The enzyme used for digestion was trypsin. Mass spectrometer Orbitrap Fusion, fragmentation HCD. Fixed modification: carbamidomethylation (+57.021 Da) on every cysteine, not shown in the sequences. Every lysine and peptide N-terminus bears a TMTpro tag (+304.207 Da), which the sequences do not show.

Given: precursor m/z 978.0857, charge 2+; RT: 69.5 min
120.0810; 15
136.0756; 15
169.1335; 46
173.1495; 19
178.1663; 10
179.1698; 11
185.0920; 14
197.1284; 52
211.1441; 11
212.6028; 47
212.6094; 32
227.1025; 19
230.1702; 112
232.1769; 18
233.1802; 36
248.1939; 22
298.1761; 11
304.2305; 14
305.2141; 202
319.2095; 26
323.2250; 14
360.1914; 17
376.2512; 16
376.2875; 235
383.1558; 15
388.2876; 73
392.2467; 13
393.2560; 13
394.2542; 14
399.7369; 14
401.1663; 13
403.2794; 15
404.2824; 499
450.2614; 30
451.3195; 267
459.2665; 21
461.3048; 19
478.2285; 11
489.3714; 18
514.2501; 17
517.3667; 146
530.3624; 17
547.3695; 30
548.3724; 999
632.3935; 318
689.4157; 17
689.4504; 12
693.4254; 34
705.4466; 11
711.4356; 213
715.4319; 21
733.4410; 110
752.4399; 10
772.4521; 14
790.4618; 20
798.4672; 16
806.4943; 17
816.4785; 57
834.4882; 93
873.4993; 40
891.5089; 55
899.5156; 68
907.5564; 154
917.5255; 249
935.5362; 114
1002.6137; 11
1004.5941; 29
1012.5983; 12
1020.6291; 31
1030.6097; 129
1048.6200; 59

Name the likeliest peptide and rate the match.
VIDTTTLPVYPK
Match confidence: firm

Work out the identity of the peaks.
Y immonium at 136.0756 | internal PV-CO at 169.1335 | internal PV at 197.1284 | internal LP at 211.1441 | cleaved tag at 305.2141 | internal PVY at 360.1914 | a1 at 376.2875 | b1 at 404.2824 | y1 at 451.3195 | a2 at 489.3714 | b2 at 517.3667 | y2-H2O at 530.3624 | y2 at 548.3724 | b3 at 632.3935 | y3-H2O at 693.4254 | a4 at 705.4466 | y3 at 711.4356 | b4-H2O at 715.4319 | b4 at 733.4410 | a5 at 806.4943 | b5-H2O at 816.4785 | b5 at 834.4882 | y5 at 907.5564 | b6-H2O at 917.5255 | b6 at 935.5362 | a7 at 1020.6291 | b7-H2O at 1030.6097 | b7 at 1048.6200